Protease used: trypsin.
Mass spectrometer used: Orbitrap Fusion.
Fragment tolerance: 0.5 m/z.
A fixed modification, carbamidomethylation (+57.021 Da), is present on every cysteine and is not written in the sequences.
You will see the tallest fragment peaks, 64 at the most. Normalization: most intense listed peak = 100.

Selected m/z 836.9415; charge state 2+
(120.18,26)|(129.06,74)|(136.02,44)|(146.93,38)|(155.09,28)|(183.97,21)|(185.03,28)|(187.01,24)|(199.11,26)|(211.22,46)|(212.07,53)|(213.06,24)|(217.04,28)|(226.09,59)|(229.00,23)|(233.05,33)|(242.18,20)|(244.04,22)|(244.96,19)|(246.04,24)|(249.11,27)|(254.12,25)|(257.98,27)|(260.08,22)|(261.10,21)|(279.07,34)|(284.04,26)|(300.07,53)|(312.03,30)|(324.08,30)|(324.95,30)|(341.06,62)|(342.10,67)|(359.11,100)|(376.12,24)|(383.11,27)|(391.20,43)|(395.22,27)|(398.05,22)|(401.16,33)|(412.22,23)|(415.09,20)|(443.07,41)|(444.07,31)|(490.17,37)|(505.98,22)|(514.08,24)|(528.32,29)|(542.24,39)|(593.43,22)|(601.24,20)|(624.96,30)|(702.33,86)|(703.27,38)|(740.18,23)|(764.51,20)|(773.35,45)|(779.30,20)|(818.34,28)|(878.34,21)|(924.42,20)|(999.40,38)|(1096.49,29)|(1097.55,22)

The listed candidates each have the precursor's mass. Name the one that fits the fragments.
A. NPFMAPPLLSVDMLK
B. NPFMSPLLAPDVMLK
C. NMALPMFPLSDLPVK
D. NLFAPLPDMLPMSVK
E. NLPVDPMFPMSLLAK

NPFMSPLLAPDVMLK (B). Matched b and y ion counts: 7 for A, 11 for B, 2 for C, 3 for D and 4 for E.

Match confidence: very high
Assigned peaks: {"y1": 146.93, "y2": 260.08, "y3": 391.20, "y6": 702.33, "y7": 773.35, "y9": 999.40, "y10": 1096.49, "b2": 212.07, "b3": 359.11, "y1-H2O": 129.06, "y2-H2O": 242.18, "b3-H2O": 341.06, "b3-NH3": 342.10, "a2": 183.97, "b4 or y4": 490.17, "y6 iso1": 703.27, "y10 iso1": 1097.55}